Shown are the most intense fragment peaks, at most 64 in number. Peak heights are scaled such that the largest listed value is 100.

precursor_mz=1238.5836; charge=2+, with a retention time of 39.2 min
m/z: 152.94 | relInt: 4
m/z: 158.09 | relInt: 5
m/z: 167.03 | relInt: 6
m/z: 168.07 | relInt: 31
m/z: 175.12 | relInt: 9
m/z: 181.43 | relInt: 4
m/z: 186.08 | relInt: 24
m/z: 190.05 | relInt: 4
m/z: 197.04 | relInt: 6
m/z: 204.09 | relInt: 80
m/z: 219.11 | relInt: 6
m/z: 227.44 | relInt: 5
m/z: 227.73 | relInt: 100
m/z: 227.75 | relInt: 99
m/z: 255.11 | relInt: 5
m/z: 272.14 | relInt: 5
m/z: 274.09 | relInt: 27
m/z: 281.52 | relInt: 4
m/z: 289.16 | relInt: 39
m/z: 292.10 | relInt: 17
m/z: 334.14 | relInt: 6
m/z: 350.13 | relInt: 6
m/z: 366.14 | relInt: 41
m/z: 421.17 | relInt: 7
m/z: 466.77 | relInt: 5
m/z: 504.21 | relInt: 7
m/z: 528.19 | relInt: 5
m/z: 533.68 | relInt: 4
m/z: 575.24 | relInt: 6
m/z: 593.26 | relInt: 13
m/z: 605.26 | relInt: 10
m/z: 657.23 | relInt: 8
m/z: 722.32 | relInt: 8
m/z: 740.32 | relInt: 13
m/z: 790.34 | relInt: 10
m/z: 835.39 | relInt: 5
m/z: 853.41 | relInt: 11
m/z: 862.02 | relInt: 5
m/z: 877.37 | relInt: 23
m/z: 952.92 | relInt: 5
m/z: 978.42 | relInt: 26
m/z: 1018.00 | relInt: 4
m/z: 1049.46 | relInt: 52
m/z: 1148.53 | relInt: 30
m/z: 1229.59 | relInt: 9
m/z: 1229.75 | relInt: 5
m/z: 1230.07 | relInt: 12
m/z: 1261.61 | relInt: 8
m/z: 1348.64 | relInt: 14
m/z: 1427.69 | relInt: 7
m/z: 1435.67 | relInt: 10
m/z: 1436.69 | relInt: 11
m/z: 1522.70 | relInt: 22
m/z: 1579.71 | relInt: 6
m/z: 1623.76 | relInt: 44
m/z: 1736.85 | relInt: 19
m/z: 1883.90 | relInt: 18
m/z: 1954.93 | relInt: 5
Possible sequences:
1) ATSDFAFITSSSLVATSGQSNDNR (confident)
Theoretical neutral mass: 2475.1514 Da; Error: +0.5 ppm; Share of listed intensity explained: 49%; Backbone bonds with an ion: 16 of 23; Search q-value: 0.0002; Measured neutral mass: 2475.153 Da; Residues the ladder does not order: A1-F5, G18-Q19, S20-D22
Peaks accounted for:
175.12: y1
289.16: y2
605.26: y5
790.34: y7
877.37: y8
978.42: y9
1049.46: y10
1148.53: y11
1261.61: y12
1348.64: y13
1435.67: y14
1522.70: y15
1623.76: y16
1736.85: y17
1883.90: y18
1954.93: y19
593.26: b6
740.32: b7
853.41: b8
1427.69: b14
158.09: y1-17
272.14: y2-17
504.21: b5-18
575.24: b6-18
722.32: b7-18
835.39: b8-18
1229.59: p-18^2+
1230.07: p-17^2+
219.11: int FA
334.14: int DFA
350.13: int SDF
421.17: int SDFA
1436.69: y14 M+1

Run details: Enzymatic digestion was performed using trypsin. The technique used to fragment the peptides was HCD.